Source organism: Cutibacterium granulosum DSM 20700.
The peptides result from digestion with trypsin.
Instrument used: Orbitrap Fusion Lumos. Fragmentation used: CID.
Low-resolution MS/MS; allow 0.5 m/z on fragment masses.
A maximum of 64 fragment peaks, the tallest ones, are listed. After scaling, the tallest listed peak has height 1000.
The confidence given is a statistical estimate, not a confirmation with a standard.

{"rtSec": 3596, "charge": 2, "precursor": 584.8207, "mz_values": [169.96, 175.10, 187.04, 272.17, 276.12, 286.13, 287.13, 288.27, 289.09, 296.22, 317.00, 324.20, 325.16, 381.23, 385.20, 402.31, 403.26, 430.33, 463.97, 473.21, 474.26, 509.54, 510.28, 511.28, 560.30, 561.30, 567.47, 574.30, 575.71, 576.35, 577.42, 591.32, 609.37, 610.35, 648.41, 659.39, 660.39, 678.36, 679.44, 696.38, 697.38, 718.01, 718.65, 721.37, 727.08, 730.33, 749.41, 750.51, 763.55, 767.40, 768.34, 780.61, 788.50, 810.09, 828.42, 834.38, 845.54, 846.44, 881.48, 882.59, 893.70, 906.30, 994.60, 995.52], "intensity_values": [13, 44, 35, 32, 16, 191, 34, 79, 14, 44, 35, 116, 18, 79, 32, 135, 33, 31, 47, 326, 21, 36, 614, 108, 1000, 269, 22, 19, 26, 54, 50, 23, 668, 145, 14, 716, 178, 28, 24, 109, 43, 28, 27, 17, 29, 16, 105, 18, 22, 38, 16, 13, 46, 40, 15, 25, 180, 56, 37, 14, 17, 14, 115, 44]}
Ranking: {"(pyro)-QLVGEVSANIR": "confident, 99%"}
Formula: C50H85N15O17
Precursor mass error: +1.8 ppm
Matched intensity: 85%
Backbone bonds with an ion: 8 of 10
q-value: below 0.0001
Taxon: Cutibacterium granulosum
Order taken from the database: Q1-V3
Marked peaks:
y1: 175.10
y2: 288.27
a3: 296.22
b3: 324.20
b4: 381.23
y3-NH3: 385.20
y3: 402.31
y3 iso1: 403.26
y4: 473.21
y4 iso1: 474.26
b5: 510.28
b5 iso1: 511.28
y5: 560.30
y5 iso1: 561.30
b6-H2O: 591.32
b6: 609.37
b6 iso1: 610.35
y6: 659.39
y6 iso1: 660.39
b7-H2O: 678.36
b7: 696.38
b7 iso1: 697.38
b8-H2O: 749.41
b8: 767.40
b8 iso1: 768.34
y7: 788.50
y8: 845.54
y8 iso1: 846.44
b9: 881.48
b9 iso1: 882.59
b10: 994.60
b10 iso1: 995.52